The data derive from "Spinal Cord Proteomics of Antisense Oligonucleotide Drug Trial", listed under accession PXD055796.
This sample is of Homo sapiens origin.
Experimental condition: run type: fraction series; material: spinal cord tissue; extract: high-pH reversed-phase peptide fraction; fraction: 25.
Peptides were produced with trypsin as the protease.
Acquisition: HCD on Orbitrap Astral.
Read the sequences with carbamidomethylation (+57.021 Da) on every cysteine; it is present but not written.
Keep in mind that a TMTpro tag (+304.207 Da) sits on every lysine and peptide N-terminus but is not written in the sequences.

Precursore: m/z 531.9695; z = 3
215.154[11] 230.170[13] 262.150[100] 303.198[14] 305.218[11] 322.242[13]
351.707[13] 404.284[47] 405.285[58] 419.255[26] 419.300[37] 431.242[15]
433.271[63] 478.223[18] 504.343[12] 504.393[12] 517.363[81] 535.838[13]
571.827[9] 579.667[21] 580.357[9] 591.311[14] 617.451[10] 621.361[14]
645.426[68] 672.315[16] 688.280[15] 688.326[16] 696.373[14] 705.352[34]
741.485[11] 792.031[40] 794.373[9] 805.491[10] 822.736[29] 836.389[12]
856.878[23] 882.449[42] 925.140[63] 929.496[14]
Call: VLQLMNLTDSR - 99%
Modified residues: only the fixed ones; Molecular formula: C62[13C]7H121N17[15N]2O21S; Backbone bonds with an ion: 8 of 10; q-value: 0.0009; Source protein: Exportin-7 (XPO7, Q9UIA9); Organism: Homo sapiens; Observed mass: 1592.887 Da
Fragment annotation: y2 = 262.15, b1 = 404.28, y4 = 478.22, b2 = 517.36, y5 = 591.31, b3 = 645.43, y6-NH3 = 688.33, y6 = 705.35, b4-NH3 = 741.49, y7 = 836.39